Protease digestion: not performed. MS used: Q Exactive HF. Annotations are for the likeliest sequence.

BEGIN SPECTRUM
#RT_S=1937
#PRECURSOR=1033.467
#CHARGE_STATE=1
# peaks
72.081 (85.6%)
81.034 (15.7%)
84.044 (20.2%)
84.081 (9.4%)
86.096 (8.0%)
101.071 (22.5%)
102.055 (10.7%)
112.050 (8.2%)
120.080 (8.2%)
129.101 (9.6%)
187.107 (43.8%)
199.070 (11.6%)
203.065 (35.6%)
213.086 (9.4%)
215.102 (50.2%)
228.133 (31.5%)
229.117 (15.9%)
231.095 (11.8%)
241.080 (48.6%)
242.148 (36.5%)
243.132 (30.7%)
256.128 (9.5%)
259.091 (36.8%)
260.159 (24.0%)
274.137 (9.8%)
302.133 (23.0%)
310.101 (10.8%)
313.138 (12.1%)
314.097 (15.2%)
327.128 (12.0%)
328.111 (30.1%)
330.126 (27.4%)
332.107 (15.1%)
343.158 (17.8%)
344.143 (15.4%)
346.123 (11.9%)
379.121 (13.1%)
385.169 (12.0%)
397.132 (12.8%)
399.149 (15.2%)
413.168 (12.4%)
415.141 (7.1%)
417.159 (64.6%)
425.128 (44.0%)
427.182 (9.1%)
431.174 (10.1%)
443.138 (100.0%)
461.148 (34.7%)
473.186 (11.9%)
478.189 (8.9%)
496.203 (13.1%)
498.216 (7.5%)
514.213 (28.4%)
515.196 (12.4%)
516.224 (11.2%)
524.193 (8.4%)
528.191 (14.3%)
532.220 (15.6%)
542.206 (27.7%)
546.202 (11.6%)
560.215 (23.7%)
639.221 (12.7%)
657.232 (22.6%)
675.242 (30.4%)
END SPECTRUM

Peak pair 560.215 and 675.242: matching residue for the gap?
The spacing of 115.027 matches aspartate (D), whose residue mass is 115.027.

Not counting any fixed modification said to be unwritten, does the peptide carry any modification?
None to report.

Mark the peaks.
72.081 V immonium
84.044 E-H2O immonium
86.096 L/I immonium
101.071 Q immonium
102.055 a1
231.095 a2
242.148 y2-H2O
259.091 b2
260.159 y2
302.133 internal SDV
314.097 internal ESD-H2O
330.126 internal DVD
332.107 internal ESD
343.158 internal DVQ
346.123 b3
417.159 internal SDVD
431.174 internal ESDV
443.138 b4-H2O
461.148 b4
532.220 a5
542.206 b5-H2O
560.215 b5
657.232 b6-H2O
675.242 b6

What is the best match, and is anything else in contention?
EESDVDVQL
Confidence: almost certain, 99%

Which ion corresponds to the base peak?
m/z 443.138 is assigned as b4-H2O, that is, the first 4 residues (EESD), charge 1+ after loss of water.

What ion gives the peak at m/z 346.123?
Assignment for m/z 346.123: b3, i.e. the first 3 residues (EES), charge 1+.

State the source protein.
Asparagine--tRNA ligase, cytoplasmic (NARS1, O43776), residues 222 to 230.

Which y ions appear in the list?
y2.